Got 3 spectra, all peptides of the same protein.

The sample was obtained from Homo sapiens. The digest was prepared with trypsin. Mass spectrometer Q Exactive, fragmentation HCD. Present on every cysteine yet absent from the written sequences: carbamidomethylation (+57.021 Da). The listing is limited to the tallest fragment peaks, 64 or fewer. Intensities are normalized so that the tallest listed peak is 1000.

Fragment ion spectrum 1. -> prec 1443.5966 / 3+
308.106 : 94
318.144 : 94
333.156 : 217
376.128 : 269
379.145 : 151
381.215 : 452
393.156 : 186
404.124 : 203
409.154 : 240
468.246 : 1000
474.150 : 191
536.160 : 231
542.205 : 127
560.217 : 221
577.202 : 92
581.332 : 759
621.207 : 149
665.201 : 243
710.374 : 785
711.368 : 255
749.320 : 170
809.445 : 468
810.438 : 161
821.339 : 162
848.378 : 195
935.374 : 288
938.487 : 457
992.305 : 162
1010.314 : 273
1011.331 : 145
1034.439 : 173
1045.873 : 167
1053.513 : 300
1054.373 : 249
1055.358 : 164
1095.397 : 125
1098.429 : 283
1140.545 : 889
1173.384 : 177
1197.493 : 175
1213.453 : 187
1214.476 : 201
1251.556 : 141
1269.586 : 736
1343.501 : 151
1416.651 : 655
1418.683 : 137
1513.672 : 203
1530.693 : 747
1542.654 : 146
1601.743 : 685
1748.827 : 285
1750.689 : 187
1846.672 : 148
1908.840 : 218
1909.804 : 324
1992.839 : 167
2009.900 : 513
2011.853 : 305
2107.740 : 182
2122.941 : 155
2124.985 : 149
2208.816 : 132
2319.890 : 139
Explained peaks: y3 = 381.215 | y4 = 468.246 | y5 = 581.332 | y6 = 710.374 | y7 = 809.445 | y8 = 938.487 | y9 = 1053.513 | y10 = 1140.545 | y11 = 1269.586 | y12 = 1416.651 | y13 = 1530.693 | y14 = 1601.743 | y15 = 1748.827 | y16 = 1908.840 | y17 = 2009.900 | y18 = 2122.941 | b3 = 376.128 | b4 = 536.160 | b5 = 665.201 | b8 = 1010.314 | b9 = 1173.384 | b17 = 2107.740 | b17^2 = 1054.373 | b19 = 2319.890 | y11-H2O = 1251.556 | y13-NH3 = 1513.672 | y17-NH3 = 1992.839 | b8-H2O = 992.305 | b17-NH3^2 = 1045.873 | b18-NH3^2 = 1095.397 | int(CF) = 308.106 | int(FAN) = 333.156 | int(CFA) = 379.145 | int(NCE) = 404.124 | int(TCF) = 409.154 | int(DEND) = 474.150
Assignment: TCNCETEDYGEKFDENDVITCFANFESDEVELSYAK
Reliability: 99%
Next best: none close

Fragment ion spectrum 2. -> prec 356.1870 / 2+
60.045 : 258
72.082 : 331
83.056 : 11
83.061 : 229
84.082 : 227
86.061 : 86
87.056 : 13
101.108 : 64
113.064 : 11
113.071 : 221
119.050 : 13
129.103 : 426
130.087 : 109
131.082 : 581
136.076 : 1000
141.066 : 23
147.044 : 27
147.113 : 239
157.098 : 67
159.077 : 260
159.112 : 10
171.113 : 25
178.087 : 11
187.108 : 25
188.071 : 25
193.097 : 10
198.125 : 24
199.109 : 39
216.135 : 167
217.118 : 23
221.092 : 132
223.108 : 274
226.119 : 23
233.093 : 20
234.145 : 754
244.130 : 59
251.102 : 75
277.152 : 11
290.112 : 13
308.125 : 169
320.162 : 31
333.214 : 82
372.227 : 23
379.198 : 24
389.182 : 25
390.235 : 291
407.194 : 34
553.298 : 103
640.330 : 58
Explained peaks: y1 = 147.113 | y2 = 234.145 | y3 = 333.214 | y4 = 390.235 | y5 = 553.298 | y5^2 = 277.152 | y6 = 640.330 | b2 = 159.077 | y1-H2O = 129.103 | y1-NH3 = 130.087 | y2-H2O = 216.135 | y2-NH3 = 217.118 | y4-H2O = 372.227 | y4-NH3^2 = 187.108 | b2-H2O = 141.066 | a2 = 131.082 | int(GV) = 157.098 | int(YG-CO) = 193.097 | int(YG) = 221.092 | int(SY-CO) = 223.108 | int(GVS-H2O) = 226.119 | int(SY-H2O) = 233.093 | int(GVS) = 244.130 | int(SY) = 251.102 | int(SYG-H2O) = 290.112 | int(SYG) = 308.125 | int(YGV) = 320.162 | int(SYGV) = 407.194 | imm. S = 60.045 | imm. V = 72.082 | imm. K-NH3 = 84.082 | imm. K = 101.108 | imm. Y = 136.076
Assignment: ASYGVSK
Reliability: 99%
Next best: none close

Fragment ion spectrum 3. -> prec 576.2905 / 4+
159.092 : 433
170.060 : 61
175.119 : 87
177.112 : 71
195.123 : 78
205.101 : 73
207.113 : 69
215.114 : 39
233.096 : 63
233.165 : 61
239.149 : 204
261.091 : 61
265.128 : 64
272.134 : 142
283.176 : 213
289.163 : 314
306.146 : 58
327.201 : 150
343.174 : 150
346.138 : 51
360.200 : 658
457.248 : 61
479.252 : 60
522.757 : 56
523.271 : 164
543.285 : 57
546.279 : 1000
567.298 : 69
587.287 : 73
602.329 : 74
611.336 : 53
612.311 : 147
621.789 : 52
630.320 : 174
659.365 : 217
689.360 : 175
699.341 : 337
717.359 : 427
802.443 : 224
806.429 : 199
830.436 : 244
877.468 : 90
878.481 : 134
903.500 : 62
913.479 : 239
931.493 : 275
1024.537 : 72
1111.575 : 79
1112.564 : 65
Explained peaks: y1 = 175.119 | y3 = 289.163 | y4 = 360.200 | y5 = 546.279 | y6 = 659.365 | y7 = 806.429 | y8 = 877.468 | y9 = 1024.537 | y10 = 1111.575 | b2 = 272.134 | b5 = 543.285 | b6 = 630.320 | b7 = 717.359 | b8 = 830.436 | b9 = 931.493 | y2-NH3 = 215.114 | y4-NH3 = 343.174 | y5-NH3^2 = 265.128 | b6-H2O = 612.311 | b7-H2O = 699.341 | b9-H2O = 913.479 | b9-H2O^2 = 457.248 | b10-H2O^2 = 522.757 | b11-H2O^2 = 587.287 | a6 = 602.329 | a7 = 689.360 | a8 = 802.443 | int(TM-CO) = 205.101 | int(TM) = 233.096 | int(ME) = 261.091 | int(SFA) = 306.146 | imm. W = 159.092
Assignment: DRLSASSLTMESFAFLWAGGR
Reliability: 99%
Next best: none close

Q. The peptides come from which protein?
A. Heterogeneous nuclear ribonucleoprotein U (HNRNPU, Q00839).

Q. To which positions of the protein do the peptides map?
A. DRLSASSLTMESFAFLWAGGR (304-324), ASYGVSK (325-331), TCNCETEDYGEKFDENDVITCFANFESDEVELSYAK (388-423).

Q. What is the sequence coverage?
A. 64 out of 825 residues (8%).